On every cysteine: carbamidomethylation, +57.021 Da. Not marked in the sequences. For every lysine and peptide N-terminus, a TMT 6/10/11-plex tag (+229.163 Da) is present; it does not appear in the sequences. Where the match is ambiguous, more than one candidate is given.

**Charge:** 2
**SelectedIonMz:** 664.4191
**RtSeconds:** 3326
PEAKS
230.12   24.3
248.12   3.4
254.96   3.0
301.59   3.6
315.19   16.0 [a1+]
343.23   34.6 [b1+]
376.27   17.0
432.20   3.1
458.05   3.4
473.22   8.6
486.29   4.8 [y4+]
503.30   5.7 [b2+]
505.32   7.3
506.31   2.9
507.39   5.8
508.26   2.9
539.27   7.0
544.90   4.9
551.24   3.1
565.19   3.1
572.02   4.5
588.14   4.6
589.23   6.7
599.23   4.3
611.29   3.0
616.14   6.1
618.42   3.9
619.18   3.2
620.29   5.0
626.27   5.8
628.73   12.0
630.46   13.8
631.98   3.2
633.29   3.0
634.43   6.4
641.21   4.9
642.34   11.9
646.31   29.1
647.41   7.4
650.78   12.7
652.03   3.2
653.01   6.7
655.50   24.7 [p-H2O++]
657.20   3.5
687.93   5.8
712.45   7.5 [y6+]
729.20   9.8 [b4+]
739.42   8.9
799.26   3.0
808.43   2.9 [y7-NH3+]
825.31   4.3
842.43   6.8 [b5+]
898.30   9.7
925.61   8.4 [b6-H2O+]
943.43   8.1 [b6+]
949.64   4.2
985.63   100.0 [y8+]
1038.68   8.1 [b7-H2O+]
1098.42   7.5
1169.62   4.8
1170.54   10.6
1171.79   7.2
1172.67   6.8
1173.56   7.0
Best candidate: LCLLLTLPR (99%)
Mods: only the fixed ones
Monoisotopic mass: 1326.8260 Da
Matched intensity: 41%
Bond coverage: 6 of 8
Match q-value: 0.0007
Taxon: Homo sapiens
Neutral mass: 1326.824 Da
Residues whose order the peaks leave open: L7-R9

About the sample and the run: The sample was obtained from Homo sapiens. The study maps proteins near the angiotensin II type 1 receptor (AT1R) after stimulation with six ligands of different bias (full agonist, partial agonist, G protein-biased and beta-arrestin-biased agonists) at 90 s, 10 min and 60 min, using APEX peroxidase proximity labeling in receptor-overexpressing cells. Biotinylated proteins were enriched and quantified by multiplexed TMT proteomics, with four independent experiments per time point. The sample: material: cells (streptavidin-enriched proximity-labeled proteins); genotype: doxycycline-inducible AT1R-APEX overexpression; extract: biotin-streptavidin enrichment; method: TMT multiplexed labeling, Orbitrap. The proteins underwent trypsin digestion. The experiment used CID for fragmentation. MS2 resolution: low (0.5 m/z tolerance).